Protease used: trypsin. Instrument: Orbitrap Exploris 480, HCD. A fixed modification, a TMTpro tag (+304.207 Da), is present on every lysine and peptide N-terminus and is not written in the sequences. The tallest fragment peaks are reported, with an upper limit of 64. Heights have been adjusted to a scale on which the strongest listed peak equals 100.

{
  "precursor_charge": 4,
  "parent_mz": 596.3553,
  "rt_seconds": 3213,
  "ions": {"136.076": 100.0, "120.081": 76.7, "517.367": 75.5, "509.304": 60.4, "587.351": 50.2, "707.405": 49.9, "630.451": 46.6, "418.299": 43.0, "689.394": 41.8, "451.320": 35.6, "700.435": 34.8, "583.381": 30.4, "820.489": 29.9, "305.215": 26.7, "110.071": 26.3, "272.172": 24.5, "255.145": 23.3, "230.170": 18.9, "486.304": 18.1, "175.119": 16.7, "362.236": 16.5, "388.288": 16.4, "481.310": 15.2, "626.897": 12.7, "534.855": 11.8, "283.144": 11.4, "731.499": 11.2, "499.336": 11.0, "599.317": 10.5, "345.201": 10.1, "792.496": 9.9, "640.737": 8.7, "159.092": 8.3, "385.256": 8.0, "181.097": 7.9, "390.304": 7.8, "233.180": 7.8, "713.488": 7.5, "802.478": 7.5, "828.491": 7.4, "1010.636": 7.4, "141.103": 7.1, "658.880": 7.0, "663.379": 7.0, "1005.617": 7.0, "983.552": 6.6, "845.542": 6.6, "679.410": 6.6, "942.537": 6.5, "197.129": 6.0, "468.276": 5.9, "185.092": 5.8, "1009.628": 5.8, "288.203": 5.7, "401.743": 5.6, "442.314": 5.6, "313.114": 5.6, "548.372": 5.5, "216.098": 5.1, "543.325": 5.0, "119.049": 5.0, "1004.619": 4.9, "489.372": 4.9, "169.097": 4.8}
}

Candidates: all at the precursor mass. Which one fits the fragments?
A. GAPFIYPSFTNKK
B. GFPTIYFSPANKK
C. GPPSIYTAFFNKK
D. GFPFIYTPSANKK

Candidate B. b and y ions matched to peaks: 4 for A, 12 for B, 4 for C and 7 for D.

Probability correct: 99%
Annotation: 451.320 = y(1) | 442.314 = y(2)^2 | 499.336 = y(3)^2 | 534.855 = y(4)^2 | 583.381 = y(5)^2 | 626.897 = y(6)^2 | 700.435 = y(7)^2 | 362.236 = b(1) | 509.304 = b(2) | 707.405 = b(4) | 820.489 = b(5) | 983.552 = b(6) | 689.394 = b(4)-H2O | 802.478 = b(5)-H2O | 481.310 = a(2) | 679.410 = a(4) | 792.496 = a(5) | 141.103 = internal PA-CO | 169.097 = internal PA | 185.092 = internal SP | 120.081 = imm(F) | 136.076 = imm(Y) | 305.215 = whole tag